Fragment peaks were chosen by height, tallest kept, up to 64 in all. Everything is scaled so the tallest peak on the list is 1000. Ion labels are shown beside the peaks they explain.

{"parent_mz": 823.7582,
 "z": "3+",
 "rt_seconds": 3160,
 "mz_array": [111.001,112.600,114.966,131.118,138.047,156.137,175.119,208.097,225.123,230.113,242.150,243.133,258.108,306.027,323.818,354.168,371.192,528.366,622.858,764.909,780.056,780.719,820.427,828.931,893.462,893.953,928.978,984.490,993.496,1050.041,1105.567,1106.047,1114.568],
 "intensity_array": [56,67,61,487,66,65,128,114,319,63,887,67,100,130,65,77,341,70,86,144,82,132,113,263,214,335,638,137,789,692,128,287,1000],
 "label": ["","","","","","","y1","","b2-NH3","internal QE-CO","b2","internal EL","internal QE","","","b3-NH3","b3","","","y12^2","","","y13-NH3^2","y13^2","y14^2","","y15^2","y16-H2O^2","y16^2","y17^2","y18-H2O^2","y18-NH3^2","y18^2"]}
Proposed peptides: {"LQELEAEQQQIQEERELLSR": "fairly confident"}
Mods: none
Calculated monoisotopic mass: 2468.2507 Da
Precursor error: +0.8 ppm
Matched intensity: 78%
Bond coverage: 8 of 19
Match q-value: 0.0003
Protein match: A-kinase anchor protein 9 (AKAP9, Q99996)
Neutral mass: 2468.253 Da
Order not fixed by the main ion series: L1-Q2, Q9-S19

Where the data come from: Sample: Homo sapiens. Sample conditions: run type: fraction series; material: kidney cortex biopsy, pooled; fraction: gel slice 03. Cleavage enzyme: trypsin. The measurements were made on Q Exactive HF.